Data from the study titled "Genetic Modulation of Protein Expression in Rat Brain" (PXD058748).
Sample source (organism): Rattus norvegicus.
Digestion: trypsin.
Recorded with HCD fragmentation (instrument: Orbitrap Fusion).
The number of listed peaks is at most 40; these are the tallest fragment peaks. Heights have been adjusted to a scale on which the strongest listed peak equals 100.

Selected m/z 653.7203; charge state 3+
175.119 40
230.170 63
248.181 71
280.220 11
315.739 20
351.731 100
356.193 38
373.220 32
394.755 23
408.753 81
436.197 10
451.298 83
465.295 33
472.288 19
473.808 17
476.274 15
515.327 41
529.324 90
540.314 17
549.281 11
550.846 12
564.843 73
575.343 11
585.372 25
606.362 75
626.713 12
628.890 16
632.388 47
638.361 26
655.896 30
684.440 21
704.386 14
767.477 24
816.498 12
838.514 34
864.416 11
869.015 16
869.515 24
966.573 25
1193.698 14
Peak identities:
175.119 → y1 +R
373.220 → y3 +PT
472.288 → y4 +V
585.372 → y5 +I
684.440 → y6 +V
351.731 → b2++ +(+229.16)-K(+229.16)D
816.498 → b3 +N
408.753 → b3++
465.295 → b4++ +I
529.324 → b5++ +Q
564.843 → b6++ +A
638.361 → b7++ +M(+15.99)
356.193 → y3-NH3
767.477 → y7-CH4SO
838.514 → y8-CH4SO
966.573 → y9-CH4SO
1193.698 → y11-CH4SO
632.388 → precursor-CH4SO+++
230.170 → cleaved tag
Possible identities:
- (+229.16)-K(+229.16)DNIQAM(+15.99)VIVPTR 0.99
PTMs: a TMT 6/10/11-plex tag on the N-terminus, a TMT 6/10/11-plex tag on K1 and oxidation on M7
Calculated monoisotopic mass: 1958.1389 Da
Precursor mass error: +0.1 ppm
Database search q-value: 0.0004
Protein match: Probable ATP-dependent RNA helicase DDX6 (Ddx6, D3ZD73)
Residues: 162-174
Taxon: Rattus norvegicus
Measured neutral mass: 1958.139 Da
Residues whose order the peaks leave open: K1-D2, P11-T12
Likely co-fragmented peptide: (+229.16)-M(+15.99)VVEC(+57.02)VM(+15.99)NNAIC(+57.02)TR (3+, m/z 653.31): y3 436.197, b2 476.274, y4 549.281, b3 575.343, b4 704.386, b5 864.416